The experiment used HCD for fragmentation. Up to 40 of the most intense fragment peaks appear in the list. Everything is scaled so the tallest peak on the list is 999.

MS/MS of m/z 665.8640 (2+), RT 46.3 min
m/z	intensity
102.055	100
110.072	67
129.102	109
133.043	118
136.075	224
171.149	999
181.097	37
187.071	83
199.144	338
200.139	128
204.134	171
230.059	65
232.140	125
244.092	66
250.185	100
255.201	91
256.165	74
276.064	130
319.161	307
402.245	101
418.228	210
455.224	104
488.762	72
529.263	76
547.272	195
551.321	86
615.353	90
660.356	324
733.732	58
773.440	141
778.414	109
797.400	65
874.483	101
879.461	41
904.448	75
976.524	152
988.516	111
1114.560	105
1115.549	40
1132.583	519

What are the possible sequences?
VVGSNTIIEVN[Deamidated]GK
ID confidence: near certain, 99%

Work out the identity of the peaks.
171.149,a2
1132.583,y11
199.144,b2
660.356,y6
319.161,y3
418.228,y4
547.272,y5
204.134,y2
773.440,y7
129.102,y1-H2O
874.483,y8
102.055,E immonium
529.263,y5-H2O
256.165,b3
1115.549,y11-NH3

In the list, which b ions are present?
b2 and b3.

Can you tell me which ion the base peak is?
Peak at m/z 171.149, assigned a2: the first 2 residues (VV), charge 1+, minus CO.

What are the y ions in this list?
y2, y3, y4, y5, y6, y7, y8 and y11.